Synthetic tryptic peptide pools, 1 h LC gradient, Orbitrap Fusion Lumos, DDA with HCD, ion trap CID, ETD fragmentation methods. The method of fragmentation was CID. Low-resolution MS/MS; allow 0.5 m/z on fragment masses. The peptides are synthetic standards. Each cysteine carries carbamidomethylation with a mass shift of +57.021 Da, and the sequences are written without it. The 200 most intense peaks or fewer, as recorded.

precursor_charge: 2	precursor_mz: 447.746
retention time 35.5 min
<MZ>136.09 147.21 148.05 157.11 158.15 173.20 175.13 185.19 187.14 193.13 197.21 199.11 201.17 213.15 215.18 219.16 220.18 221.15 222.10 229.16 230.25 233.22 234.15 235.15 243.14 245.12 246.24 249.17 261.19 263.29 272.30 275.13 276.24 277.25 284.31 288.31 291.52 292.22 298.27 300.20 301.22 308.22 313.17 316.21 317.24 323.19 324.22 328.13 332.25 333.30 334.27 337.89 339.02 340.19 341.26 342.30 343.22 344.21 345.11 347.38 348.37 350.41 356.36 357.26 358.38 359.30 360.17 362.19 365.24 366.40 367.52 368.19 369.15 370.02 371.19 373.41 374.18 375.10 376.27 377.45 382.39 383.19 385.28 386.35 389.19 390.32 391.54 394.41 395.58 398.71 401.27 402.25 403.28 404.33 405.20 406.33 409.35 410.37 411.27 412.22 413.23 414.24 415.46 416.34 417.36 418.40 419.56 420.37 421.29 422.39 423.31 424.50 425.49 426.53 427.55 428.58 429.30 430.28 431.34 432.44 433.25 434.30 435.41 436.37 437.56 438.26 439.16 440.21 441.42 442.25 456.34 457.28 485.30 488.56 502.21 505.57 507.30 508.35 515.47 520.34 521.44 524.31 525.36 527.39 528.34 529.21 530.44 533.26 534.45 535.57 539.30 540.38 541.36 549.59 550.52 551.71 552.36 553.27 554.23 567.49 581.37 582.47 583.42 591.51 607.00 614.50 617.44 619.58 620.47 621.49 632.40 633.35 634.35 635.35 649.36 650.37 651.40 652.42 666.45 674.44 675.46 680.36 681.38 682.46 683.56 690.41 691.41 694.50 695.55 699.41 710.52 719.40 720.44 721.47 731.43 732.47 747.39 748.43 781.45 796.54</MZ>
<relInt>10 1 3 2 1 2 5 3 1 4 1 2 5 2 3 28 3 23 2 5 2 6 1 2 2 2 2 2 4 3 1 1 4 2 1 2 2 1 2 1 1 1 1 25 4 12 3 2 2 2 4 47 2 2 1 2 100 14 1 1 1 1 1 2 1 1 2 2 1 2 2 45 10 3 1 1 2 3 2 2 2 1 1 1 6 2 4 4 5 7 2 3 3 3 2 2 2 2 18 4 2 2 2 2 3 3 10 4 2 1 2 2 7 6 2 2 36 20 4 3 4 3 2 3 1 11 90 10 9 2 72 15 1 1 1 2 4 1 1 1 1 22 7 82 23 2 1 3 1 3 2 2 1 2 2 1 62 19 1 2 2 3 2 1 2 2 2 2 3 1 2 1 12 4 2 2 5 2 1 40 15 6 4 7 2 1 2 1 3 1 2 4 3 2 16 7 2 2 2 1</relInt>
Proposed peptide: YGFALPAR
Reliability: 99%
Alternatives: none
Chemical formula: C43H63N11O10
Cleavages seen: 6 of 7
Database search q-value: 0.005
Termini: one end was not made by the enzyme
Residues whose order the peaks leave open: P6-A7
Peak assignments: y_1 = 175.13, a_2 = 193.13, b_2 = 221.15, y_6²⁺ = 337.89, y_3 = 343.22, b_3 = 368.19, b_3+i = 369.15, a_4 = 411.27, y_4 = 456.34, y_4+i = 457.28, a_5 = 524.31, y_5 = 527.39, y_5+i = 528.34, b_5 = 552.36, b_5+i = 553.27, y_6 = 674.44, y_6+i = 675.46, y_7 = 731.43, y_7+i = 732.47